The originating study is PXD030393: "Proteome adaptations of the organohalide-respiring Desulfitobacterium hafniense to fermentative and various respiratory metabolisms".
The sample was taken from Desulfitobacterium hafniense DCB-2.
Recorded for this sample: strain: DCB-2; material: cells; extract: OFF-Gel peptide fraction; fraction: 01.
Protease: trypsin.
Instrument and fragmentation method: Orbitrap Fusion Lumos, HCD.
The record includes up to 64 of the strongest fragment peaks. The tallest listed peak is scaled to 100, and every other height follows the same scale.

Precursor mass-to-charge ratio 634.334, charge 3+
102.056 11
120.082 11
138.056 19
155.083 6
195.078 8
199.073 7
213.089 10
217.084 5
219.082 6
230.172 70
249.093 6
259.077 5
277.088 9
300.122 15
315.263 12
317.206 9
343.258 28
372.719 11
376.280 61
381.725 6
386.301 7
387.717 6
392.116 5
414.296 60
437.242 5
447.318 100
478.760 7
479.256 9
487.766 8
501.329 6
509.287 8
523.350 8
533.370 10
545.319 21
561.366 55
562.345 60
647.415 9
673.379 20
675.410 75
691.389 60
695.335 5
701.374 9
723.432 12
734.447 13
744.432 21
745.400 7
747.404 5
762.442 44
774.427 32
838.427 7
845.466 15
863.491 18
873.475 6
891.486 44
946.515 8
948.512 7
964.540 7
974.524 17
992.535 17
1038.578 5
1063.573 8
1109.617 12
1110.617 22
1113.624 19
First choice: (tmt)-LAFNSETAM(ox)EDAK(tmt)
Confidence: confident
Modifications: a TMT 6/10/11-plex tag on the N-terminus, oxidation on M9 and a TMT 6/10/11-plex tag on K13; Matched intensity: 80%; Source protein: Carbon monoxide dehydrogenase (Dhaf_2798, B8FXA3); Position in protein: 385-397; Protein's organism: Desulfitobacterium hafniense; Cleavage: one end was not made by the enzyme
Marked peaks:
376.280 → y1
447.318 → y2
562.345 → y3
691.389 → y4
838.427 → y5
343.258 → b1
414.296 → b2
561.366 → b3
675.410 → b4
762.442 → b5
891.486 → b6
992.535 → b7
1063.573 → b8
545.319 → y3-NH3
673.379 → y4-H2O
774.427 → y5-CH4SO
845.466 → y6-CH4SO
946.515 → y7-CH4SO
744.432 → b5-H2O
873.475 → b6-H2O
974.524 → b7-H2O
315.263 → a1
386.301 → a2
533.370 → a3
647.415 → a4
734.447 → a5
863.491 → a6
964.540 → a7
199.073 → int. SE-H2O
217.084 → int. SE
219.082 → int. AM(ox)
249.093 → int. M(ox)E-CO
259.077 → int. M(ox)E-H2O
277.088 → int. M(ox)E
392.116 → int. M(ox)ED
102.056 → imm(E)
120.082 → imm(F)
230.172 → intact tag